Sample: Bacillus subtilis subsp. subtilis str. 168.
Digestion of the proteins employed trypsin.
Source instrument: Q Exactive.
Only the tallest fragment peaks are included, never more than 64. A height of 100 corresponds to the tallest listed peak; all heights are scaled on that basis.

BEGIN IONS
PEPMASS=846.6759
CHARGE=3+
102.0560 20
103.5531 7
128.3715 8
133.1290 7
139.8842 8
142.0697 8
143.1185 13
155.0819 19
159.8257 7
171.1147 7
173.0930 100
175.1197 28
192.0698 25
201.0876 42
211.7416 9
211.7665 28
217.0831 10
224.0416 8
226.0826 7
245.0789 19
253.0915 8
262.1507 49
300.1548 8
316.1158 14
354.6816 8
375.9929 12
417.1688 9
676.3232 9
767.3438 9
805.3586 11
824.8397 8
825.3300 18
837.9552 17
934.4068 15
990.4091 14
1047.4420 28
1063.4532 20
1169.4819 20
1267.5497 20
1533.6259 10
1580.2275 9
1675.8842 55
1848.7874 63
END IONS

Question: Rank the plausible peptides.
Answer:
1. AEDENMTVDHEGFEEEMNQQR (near certain)

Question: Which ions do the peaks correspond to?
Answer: y1 = 175.1197, y5 = 676.3232, y6 = 805.3586, y7 = 934.4068, y8 = 1063.4532, y10 = 1267.5497, y13^2 = 824.8397, y15 = 1848.7874, y16^2 = 990.4091, y17^2 = 1047.4420, y19^2 = 1169.4819, b2 = 201.0876, b3 = 316.1158, a2 = 173.0930, internal ED-28 = 217.0831, internal ED = 245.0789, imm E = 102.0560

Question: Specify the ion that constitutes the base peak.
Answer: At m/z 173.0930 the ion is a2, which denotes the first 2 residues (AE), charge 1+, minus CO.

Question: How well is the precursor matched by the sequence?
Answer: The deviation from the calculated m/z of 846.6763 is -0.5 ppm.

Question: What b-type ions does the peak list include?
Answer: b2 and b3.